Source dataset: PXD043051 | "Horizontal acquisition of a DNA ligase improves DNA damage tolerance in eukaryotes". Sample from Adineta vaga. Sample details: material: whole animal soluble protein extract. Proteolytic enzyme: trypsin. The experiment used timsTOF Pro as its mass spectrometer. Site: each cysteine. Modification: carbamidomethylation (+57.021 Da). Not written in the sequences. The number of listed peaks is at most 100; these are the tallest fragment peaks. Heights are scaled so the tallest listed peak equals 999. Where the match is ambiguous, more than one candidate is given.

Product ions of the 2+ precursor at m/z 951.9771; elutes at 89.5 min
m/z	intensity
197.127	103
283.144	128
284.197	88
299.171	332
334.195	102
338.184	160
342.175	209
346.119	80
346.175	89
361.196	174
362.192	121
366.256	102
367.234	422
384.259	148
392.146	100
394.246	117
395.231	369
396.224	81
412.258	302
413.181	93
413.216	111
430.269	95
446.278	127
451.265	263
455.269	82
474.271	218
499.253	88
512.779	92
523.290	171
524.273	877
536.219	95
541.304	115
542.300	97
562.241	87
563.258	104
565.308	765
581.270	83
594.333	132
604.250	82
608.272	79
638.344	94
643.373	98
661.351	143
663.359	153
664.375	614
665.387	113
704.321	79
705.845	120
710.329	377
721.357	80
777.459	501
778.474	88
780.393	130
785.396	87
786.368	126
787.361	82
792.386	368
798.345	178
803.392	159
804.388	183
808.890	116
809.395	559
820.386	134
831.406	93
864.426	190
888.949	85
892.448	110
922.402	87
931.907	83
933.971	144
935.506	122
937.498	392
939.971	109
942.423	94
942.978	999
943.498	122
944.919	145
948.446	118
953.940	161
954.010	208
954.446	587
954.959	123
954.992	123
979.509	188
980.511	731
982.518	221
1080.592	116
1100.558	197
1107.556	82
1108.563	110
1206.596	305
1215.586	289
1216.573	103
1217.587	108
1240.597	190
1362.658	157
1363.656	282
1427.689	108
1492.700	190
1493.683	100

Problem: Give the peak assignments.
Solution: 338.184 (y2); 451.265 (y3); 565.308 (y4); 664.375 (y5); 777.459 (y6); 937.498 (y7); 1100.558 (y8); 1215.586 (y9); 1362.658 (y10); 831.406 (y13^2); 299.171 (b3); 412.258 (b4); 541.304 (b5); 803.392 (b7); 394.246 (b4-H2O); 395.231 (b4-NH3); 523.290 (b5-H2O); 524.273 (b5-NH3); 785.396 (b7-H2O); 786.368 (b7-NH3); 948.446 (b8-H2O); 384.259 (a4); 942.978 (p-H2O^2); 284.197 (internal LGI); 392.146 (internal EFD)

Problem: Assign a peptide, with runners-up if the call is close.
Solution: QLGIEFDYCLVNLYR, 0.99

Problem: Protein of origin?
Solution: Alpha-ketoglutarate-dependent dioxygenase AlkB-like domain-containing protein (KXQ929_LOCUS48334, A0A820L8Q1, Adineta steineri), residues 106 to 120.